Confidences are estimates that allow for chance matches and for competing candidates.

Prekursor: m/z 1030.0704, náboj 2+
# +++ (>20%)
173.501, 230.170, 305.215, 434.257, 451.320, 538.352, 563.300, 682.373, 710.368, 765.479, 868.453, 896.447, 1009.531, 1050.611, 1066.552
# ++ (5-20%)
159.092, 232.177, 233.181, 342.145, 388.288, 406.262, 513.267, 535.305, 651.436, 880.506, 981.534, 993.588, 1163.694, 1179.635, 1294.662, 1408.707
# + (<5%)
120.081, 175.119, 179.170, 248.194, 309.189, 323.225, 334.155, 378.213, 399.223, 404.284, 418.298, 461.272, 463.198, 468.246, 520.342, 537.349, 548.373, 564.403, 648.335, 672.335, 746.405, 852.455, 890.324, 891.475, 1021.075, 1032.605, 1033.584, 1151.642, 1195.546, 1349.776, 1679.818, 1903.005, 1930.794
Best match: (tmtpro)-EEFWLGLDNLSK(tmtpro) - 0.99
Error: -1.0 ppm
Matched intensity: 80%
Backbone bonds with an ion: 11 of 11
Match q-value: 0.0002
Precursor neutral mass: 2058.126 Da
Residues whose order the peaks leave open: none
Ion assignments: 120.081 F immonium; 159.092 W immonium; 305.215 cleaved tag; 334.155 internal FW; 399.223 internal LGLD; 406.262 a1; 434.257 b1; 451.320 y1; 463.198 internal EFW; 520.342 y2-H2O; 535.305 a2; 538.352 y2; 563.300 b2; 651.436 y3; 682.373 a3; 710.368 b3; 765.479 y4; 868.453 a4; 880.506 y5; 896.447 b4; 981.534 a5; 993.588 y6; 1009.531 b5; 1021.075 parent-H2O++; 1032.605 y7-H2O; 1033.584 y7-NH3; 1050.611 y7; 1066.552 b6; 1151.642 a7; 1163.694 y8; 1179.635 b7; 1294.662 b8; 1349.776 y9; 1408.707 b9

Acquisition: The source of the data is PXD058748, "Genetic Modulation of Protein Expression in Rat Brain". Organism(s): Rattus norvegicus. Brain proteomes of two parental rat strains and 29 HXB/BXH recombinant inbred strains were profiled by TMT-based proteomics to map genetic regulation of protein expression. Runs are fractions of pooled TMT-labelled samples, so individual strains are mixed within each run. Sample details: material: whole brain. Proteins were cut into peptides with trypsin. Mass spectrometer: Orbitrap Fusion. Fragmentation method: HCD.